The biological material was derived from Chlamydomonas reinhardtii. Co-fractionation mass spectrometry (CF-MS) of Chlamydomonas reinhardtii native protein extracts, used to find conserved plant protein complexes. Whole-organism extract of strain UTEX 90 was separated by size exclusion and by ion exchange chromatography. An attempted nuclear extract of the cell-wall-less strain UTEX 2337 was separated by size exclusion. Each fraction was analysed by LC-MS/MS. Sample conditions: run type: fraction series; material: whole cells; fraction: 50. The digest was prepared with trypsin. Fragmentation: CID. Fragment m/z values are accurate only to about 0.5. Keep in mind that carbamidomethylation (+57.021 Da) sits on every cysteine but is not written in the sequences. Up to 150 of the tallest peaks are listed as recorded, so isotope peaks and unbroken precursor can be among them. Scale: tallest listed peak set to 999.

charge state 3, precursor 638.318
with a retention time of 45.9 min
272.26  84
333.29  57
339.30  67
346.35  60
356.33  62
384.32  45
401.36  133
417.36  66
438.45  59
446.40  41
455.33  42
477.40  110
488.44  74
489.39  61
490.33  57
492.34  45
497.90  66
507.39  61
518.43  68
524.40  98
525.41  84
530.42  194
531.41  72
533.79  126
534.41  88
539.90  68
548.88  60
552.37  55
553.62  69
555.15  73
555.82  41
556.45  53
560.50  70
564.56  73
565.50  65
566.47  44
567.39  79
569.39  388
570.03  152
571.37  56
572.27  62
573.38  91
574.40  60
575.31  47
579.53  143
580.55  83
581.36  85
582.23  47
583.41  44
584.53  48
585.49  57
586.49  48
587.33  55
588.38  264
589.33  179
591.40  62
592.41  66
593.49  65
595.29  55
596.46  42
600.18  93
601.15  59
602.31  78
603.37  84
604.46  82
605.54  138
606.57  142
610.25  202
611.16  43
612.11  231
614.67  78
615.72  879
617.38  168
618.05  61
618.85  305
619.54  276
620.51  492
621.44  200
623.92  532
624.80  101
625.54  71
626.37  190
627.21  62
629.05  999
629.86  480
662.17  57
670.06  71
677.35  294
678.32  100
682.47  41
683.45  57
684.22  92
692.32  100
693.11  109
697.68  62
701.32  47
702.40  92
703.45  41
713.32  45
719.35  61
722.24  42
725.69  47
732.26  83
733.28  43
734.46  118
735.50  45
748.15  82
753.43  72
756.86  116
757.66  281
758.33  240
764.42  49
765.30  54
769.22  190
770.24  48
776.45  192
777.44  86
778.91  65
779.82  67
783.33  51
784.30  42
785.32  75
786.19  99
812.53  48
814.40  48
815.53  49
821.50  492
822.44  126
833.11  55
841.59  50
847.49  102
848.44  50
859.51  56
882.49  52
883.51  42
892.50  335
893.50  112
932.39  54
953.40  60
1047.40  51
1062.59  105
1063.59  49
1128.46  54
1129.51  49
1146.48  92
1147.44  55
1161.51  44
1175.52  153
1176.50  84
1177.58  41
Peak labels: [(272.26, "y2 +PR"), (401.36, "y3 +E"), (530.42, "y4 +E"), (677.35, "y5 +F"), (776.45, "y6 +V"), (847.49, "y7 +A"), (682.47, "b6"), (753.43, "b7 +A"), (882.49, "b8 +E"), (953.40, "b9 +A"), (477.40, "b9^2+"), (533.79, "b10^2+ +L"), (569.39, "b11^2+ +A"), (618.85, "b12^2+ +V"), (692.32, "b13^2+ +F"), (756.86, "b14^2+ +E"), (821.50, "b15^2+ +E"), (758.33, "y6-18"), (531.41, "y4 13C"), (678.32, "y5 13C"), (777.44, "y6 13C"), (848.44, "y7 13C")]
Best hit: HESVTQAEALAVFEEPR
Confidence: 0.99
Also possible: n/a
Molecular formula: C83H129N23O29
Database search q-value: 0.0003
Protein: Ubiquitin carboxyl-terminal hydrolase (CHLRE_02g080350v5, A0A2K3E0J5)
Residues: 151-167
Observed mass: 1911.932 Da
Order not shown by the fragments: H1-Q6, P16-R17